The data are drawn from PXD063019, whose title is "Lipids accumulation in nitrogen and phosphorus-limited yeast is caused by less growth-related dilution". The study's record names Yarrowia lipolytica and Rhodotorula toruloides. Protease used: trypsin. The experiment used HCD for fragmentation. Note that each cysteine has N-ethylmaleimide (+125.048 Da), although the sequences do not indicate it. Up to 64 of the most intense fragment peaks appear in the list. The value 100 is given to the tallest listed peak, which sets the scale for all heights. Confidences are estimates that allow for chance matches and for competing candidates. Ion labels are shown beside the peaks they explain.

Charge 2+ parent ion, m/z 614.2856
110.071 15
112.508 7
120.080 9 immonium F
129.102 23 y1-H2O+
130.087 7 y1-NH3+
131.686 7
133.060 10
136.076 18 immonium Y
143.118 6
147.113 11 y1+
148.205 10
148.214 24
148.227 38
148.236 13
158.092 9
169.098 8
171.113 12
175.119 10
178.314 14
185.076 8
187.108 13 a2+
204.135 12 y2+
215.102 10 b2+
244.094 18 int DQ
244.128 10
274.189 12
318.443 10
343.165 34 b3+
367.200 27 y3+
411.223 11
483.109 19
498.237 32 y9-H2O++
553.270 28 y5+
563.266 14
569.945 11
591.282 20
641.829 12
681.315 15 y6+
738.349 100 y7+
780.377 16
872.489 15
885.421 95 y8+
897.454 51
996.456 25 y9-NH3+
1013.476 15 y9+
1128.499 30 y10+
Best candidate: VDQFGQGEYGK, very strong
Modifications: none
Precursor error: -0.1 ppm
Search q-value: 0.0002
Residues whose order the peaks leave open: G7-E8